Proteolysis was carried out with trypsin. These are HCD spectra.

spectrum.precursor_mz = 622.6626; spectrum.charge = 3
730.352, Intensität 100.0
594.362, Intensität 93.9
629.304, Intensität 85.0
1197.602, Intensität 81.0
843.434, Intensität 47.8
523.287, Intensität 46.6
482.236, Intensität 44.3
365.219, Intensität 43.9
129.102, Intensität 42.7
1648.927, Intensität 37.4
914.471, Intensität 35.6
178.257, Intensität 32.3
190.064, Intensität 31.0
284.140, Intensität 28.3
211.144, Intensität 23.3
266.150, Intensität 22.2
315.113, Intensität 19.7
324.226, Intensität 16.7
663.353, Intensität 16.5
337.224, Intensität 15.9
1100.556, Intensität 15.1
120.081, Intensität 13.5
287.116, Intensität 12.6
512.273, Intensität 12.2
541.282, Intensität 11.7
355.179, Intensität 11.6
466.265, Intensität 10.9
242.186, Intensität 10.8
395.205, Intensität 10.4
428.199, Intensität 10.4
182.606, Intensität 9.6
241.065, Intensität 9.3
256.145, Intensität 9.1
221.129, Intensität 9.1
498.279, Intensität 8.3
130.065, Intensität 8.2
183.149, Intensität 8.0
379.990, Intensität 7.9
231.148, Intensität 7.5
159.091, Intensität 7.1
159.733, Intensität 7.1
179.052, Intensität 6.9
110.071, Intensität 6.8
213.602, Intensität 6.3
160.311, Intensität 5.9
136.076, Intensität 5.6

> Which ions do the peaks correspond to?
  120.08 F immonium
  136.08 Y immonium
  159.09 W immonium
  183.15 internal PL-28
  190.06 a1
  211.14 internal PL
  242.19 internal LK
  256.15 internal PW-28
  284.14 internal PW
  287.12 a2
  315.11 b2
  324.23 internal PLL
  355.18 internal PWA
  395.21 y3
  428.20 b3
  482.24 y4
  512.27 b8^2
  541.28 b4
  629.30 y5
  663.35 y11^2
  730.35 y6
  843.43 y7
  914.47 y8
  1100.56 y9
  1197.60 y10
  1648.93 y14

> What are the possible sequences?
[+57.0215]-C[+57.0215]PLLKPWALTFSYGR (85%)

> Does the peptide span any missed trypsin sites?
No.